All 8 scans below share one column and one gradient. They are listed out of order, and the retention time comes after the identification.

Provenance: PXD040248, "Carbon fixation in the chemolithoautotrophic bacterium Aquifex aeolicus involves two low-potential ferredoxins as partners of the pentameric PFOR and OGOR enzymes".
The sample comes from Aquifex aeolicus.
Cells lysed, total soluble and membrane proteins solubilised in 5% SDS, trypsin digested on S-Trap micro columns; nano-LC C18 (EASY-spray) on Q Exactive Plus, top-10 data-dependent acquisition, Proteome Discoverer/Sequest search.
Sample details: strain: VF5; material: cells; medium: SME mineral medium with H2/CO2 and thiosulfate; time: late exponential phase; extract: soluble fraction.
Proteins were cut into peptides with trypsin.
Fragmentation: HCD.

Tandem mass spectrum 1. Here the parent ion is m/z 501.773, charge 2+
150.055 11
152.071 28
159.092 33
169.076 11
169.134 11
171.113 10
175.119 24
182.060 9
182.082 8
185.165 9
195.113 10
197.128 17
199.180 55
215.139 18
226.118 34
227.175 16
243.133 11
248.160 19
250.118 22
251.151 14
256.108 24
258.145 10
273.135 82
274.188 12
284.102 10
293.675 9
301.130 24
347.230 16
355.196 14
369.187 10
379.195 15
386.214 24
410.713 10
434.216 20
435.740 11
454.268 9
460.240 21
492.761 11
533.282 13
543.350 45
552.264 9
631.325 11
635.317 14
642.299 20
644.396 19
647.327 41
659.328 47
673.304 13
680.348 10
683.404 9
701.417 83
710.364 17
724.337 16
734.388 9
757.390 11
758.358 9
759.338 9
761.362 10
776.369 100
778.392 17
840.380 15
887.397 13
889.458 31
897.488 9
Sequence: ILENFPNR, confident, 99%
What each peak is: 175.119 y1, 199.180 a2, 227.175 b2, 369.187 y3-NH3, 386.214 y3, 533.282 y4, 647.327 y5, 758.358 y6-H2O, 759.338 y6-NH3, 776.369 y6, 889.458 y7
Elution time: 66.8 minutes

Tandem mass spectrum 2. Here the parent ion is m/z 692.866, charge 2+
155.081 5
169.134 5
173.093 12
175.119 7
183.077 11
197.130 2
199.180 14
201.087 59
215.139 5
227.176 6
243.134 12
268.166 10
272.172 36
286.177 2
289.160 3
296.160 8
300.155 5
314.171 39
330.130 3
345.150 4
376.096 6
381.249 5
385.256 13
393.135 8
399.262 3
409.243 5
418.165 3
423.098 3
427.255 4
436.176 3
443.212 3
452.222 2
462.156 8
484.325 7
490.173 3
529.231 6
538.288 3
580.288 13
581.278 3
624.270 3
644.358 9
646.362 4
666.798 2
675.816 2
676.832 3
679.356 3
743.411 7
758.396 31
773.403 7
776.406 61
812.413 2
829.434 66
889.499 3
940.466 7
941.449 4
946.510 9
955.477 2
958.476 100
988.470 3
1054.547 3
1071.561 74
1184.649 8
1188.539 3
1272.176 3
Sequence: EAIIEANC[+57.0215]VLPR, confident, 99%
What each peak is: 173.093 a2, 175.119 y1, 183.077 b2-H2O, 199.180 internal II-CO, 201.087 b2, 215.139 internal IE-CO, 227.176 internal II, 243.134 internal IE, 272.172 y2, 286.177 a3, 296.160 b3-H2O, 314.171 b3, 385.256 y3, 399.262 a4, 409.243 b4-H2O, 427.255 b4, 484.325 y4, 538.288 b5-H2O, 644.358 y5, 758.396 y6, 812.413 y7-NH3, 829.434 y7, 940.466 y8-H2O, 941.449 y8-NH3, 958.476 y8, 1071.561 y9, 1184.649 y10
Elution time: 97.8 minutes

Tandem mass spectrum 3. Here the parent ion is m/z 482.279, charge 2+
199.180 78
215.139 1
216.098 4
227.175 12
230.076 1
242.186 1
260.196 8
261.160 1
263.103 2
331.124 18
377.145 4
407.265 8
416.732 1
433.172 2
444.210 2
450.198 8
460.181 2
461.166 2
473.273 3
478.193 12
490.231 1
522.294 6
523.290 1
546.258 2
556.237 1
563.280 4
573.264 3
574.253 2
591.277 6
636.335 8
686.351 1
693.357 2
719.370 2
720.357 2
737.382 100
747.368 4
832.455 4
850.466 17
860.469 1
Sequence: LITNDFLK, confident, 99%
What each peak is: 199.180 a2, 215.139 internal IT, 216.098 internal TN, 227.175 b2, 230.076 internal ND, 242.186 y2-H2O, 260.196 y2, 261.160 internal FL, 263.103 internal DF, 331.124 internal TND, 377.145 internal NDF, 407.265 y3, 416.732 y7-H2O^2+, 444.210 internal ITND, 473.273 p-H2O^2+, 478.193 internal TNDF, 490.231 internal NDFL, 522.294 y4, 636.335 y5, 686.351 b6-H2O, 719.370 y6-H2O, 720.357 y6-NH3, 737.382 y6, 832.455 y7-H2O, 850.466 y7
Elution time: 91.3 minutes

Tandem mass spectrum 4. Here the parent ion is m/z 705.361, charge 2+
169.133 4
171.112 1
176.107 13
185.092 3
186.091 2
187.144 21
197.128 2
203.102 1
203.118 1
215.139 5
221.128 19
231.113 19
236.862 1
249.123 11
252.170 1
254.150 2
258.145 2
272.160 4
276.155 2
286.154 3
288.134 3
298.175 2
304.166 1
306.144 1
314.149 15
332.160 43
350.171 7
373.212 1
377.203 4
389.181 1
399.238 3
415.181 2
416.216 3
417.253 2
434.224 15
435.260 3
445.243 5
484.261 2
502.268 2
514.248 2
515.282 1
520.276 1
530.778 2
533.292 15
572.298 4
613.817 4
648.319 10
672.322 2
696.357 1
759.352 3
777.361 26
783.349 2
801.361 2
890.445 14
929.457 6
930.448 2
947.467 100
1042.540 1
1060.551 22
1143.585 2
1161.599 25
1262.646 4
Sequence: FTTIGIEDVGTEK, confident, 99%
What each peak is: 171.112 internal IG, 185.092 internal TT-H2O, 187.144 internal TI-CO, 197.128 internal TI-H2O, 203.102 internal TT, 215.139 internal TI, 221.128 a2, 231.113 b2-H2O, 249.123 b2, 254.150 internal TIG-H2O, 258.145 y2-H2O, 272.160 internal TIG, 276.155 y2, 332.160 b3-H2O, 350.171 b3, 377.203 y3, 389.181 y7^2+, 415.181 internal GIED, 416.216 y4-H2O, 434.224 y4, 445.243 b4-H2O, 502.268 b5-H2O, 515.282 y5-H2O, 520.276 b5, 530.778 y10^2+, 533.292 y5, 572.298 y11-H2O^2+, 648.319 y6, 696.357 p-H2O^2+, 759.352 y7-H2O, 777.361 y7, 890.445 y8, 929.457 y9-H2O, 930.448 y9-NH3, 947.467 y9, 1042.540 y10-H2O, 1060.551 y10, 1143.585 y11-H2O, 1161.599 y11, 1262.646 y12
Elution time: 97.0 minutes

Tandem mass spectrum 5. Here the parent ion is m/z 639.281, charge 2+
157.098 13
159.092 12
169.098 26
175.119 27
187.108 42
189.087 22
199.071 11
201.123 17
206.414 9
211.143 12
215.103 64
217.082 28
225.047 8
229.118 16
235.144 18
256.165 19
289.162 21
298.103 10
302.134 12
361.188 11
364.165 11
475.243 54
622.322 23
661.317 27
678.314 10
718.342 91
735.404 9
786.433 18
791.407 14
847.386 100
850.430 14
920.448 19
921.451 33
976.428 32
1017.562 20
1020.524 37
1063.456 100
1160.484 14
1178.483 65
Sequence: VDSEEGWWNR, confident, 99%
What each peak is: 159.092 imm. W, 175.119 y1, 187.108 a2, 189.087 internal SE-CO, 199.071 internal SE-H2O, 215.103 b2, 217.082 internal SE, 289.162 y2, 302.134 b3, 475.243 y3, 661.317 y4, 718.342 y5, 847.386 y6, 976.428 y7, 1063.456 y8, 1160.484 y9-H2O, 1178.483 y9
Probable co-eluting peptide: GVVVEINSLGC[+57.0215]K/2 at m/z 637.84, with 157.098 b2, 256.165 b3, 364.165 y3, 791.407 y7, 920.448 y8
Elution time: 86.7 minutes

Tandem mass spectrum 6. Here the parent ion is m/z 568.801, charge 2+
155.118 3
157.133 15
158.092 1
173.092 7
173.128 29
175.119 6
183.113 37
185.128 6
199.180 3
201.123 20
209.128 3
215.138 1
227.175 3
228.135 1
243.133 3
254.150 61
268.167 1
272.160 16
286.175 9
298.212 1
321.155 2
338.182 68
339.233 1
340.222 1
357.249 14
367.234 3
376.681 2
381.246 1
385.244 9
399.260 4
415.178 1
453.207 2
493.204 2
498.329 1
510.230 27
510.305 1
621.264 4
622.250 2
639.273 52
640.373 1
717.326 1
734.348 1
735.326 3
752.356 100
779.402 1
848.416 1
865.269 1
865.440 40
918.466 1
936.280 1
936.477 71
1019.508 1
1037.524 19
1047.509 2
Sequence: VTAILEGDYR, confident, 99%
What each peak is: 157.133 internal AI-CO, 158.092 y1-NH3, 173.092 internal TA, 173.128 a2, 175.119 y1, 183.113 b2-H2O, 185.128 internal AI, 199.180 internal IL-CO, 201.123 b2, 215.138 internal LE-CO, 227.175 internal IL, 243.133 internal LE, 254.150 b3-H2O, 268.167 internal TAI-H2O, 272.160 b3, 286.175 internal TAI, 298.212 internal AIL, 321.155 y2-NH3, 338.182 y2, 357.249 a4, 367.234 b4-H2O, 376.681 y6^2+, 385.244 b4, 399.260 internal TAIL, 415.178 internal LEGD, 453.207 y3, 493.204 y4-NH3, 498.329 b5, 510.230 y4, 621.264 y5-H2O, 622.250 y5-NH3, 639.273 y5, 734.348 y6-H2O, 735.326 y6-NH3, 752.356 y6, 848.416 y7-NH3, 865.440 y7, 918.466 y8-H2O, 936.477 y8, 1019.508 y9-H2O, 1037.524 y9
Elution time: 74.6 minutes

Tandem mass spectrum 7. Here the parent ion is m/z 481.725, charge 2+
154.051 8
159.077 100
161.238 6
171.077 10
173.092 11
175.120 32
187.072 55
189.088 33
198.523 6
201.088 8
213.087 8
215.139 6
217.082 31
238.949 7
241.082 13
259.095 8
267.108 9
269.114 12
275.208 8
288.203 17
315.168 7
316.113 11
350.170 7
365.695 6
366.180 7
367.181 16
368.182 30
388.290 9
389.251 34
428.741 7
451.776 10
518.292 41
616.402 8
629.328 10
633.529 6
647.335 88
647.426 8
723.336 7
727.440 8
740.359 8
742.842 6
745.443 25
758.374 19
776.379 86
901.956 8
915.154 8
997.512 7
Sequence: DAEEETIR, confident, 98%
What each peak is: 159.077 a2, 173.092 internal AE-CO, 175.120 y1, 187.072 b2, 201.088 internal AE, 215.139 internal TI, 241.082 internal EE-H2O, 259.095 internal EE, 288.203 y2, 315.168 y5-H2O^2+, 316.113 b3, 389.251 y3, 518.292 y4, 629.328 y5-H2O, 647.335 y5, 758.374 y6-H2O, 776.379 y6
Elution time: 26.0 minutes

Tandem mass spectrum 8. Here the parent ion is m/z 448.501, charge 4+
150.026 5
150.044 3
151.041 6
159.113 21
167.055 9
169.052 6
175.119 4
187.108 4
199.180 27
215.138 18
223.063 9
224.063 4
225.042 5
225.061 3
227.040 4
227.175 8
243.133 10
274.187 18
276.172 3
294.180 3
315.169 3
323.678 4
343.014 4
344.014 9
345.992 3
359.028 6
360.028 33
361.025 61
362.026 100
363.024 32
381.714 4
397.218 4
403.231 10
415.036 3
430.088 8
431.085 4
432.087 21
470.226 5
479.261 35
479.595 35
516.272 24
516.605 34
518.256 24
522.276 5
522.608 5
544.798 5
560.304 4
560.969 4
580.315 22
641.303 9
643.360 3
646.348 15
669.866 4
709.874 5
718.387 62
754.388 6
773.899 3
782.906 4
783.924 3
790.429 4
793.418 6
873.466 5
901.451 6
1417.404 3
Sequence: LLEPFRELFKDEVR, confident, 99%
What each peak is: 175.119 y1, 199.180 a2, 227.175 b2, 274.187 y2, 315.169 y5-NH3^2+, 323.678 y5^2+, 397.218 y6^2+, 403.231 y3, 479.261 y11^3+, 479.595 y11^3+ 13C, 518.256 y4, 522.276 y12^3+, 522.608 y12^3+ 13C, 643.360 internal PFREL, 646.348 y5, 669.866 y10^2+, 709.874 y11-NH3^2+, 718.387 y11^2+, 773.899 y12-H2O^2+, 782.906 y12^2+, 793.418 y6
Elution time: 127.6 minutes